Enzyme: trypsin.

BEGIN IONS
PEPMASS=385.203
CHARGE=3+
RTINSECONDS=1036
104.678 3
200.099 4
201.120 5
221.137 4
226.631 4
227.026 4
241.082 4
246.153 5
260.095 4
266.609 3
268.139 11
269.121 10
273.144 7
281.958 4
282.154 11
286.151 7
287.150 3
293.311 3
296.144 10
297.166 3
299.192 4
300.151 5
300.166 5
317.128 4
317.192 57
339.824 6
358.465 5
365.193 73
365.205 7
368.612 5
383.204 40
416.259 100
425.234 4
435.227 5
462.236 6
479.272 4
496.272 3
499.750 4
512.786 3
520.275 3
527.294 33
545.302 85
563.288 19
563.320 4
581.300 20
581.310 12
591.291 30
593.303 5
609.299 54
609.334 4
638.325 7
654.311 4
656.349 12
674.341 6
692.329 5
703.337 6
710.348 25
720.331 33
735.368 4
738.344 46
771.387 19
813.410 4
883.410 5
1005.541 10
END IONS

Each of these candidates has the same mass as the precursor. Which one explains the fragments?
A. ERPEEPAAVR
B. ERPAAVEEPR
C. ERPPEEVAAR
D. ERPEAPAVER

C fits best.

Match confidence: very high
Peak identities:
y2 246.153
b2-H2O 268.139
b2-NH3 269.121
b2 286.151
b5-H2O++ 296.144
y3-NH3 300.166
y3 317.192
b3-H2O 365.193
b3 383.204
y4 416.259
y9++ 512.786
y5-H2O 527.294
y5 545.302
a5 581.300
b5-H2O 591.291
b5 609.299
y6-H2O 656.349
y6 674.341
a6 710.348
b6-H2O 720.331
b6 738.344
y7 771.387